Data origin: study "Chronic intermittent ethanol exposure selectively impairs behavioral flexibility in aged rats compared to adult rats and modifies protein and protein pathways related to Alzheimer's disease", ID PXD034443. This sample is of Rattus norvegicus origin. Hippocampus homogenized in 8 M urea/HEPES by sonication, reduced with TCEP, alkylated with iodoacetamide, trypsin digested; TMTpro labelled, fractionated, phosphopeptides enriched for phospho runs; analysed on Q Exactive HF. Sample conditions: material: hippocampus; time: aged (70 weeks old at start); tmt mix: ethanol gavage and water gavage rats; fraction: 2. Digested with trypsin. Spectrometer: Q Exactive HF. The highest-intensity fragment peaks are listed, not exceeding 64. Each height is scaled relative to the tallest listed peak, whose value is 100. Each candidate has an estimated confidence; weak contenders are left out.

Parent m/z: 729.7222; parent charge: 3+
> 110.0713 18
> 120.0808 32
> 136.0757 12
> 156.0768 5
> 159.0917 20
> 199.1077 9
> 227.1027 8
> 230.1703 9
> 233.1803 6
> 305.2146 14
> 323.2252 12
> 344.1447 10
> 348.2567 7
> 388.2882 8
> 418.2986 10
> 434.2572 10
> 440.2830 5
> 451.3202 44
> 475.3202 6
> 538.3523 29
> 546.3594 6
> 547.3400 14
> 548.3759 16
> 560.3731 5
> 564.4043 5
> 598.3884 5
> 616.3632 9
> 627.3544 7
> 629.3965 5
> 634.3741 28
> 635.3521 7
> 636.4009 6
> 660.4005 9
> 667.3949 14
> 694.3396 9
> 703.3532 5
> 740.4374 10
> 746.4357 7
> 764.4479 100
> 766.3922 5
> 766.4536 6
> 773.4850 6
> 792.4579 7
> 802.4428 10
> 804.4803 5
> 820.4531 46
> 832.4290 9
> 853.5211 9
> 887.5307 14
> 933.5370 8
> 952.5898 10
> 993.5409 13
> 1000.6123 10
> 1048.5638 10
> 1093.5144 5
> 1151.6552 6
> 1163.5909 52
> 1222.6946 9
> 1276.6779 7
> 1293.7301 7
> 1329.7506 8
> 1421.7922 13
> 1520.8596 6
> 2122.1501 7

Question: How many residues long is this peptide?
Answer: Length: 13 residues.

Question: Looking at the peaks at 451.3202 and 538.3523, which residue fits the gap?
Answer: Difference 87.0321, in line with serine (S) (residue mass 87.0320).

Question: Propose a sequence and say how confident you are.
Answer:
- (tmtpro)-ELSWLDDLM(ox)PESK(tmtpro) (0.99)

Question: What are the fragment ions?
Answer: 159.0917 -> imm(W), 199.1077 -> int(PE-CO), 227.1027 -> int(PE), 305.2146 -> tag ion, 344.1447 -> int(LDD), 434.2572 -> b1, 451.3202 -> y1, 538.3523 -> y2, 547.3400 -> b2, 616.3632 -> b3-H2O, 634.3741 -> b3, 667.3949 -> y3, 746.4357 -> y4-H2O, 764.4479 -> y4, 792.4579 -> a4, 802.4428 -> b4-H2O, 820.4531 -> b4, 933.5370 -> b5, 1048.5638 -> b6, 1163.5909 -> b7, 1276.6779 -> b8

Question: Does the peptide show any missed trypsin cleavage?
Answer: There are none.

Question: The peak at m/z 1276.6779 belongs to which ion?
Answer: Peak at m/z 1276.6779, assigned b8: the first 8 residues (ELSWLDDL), charge 1+.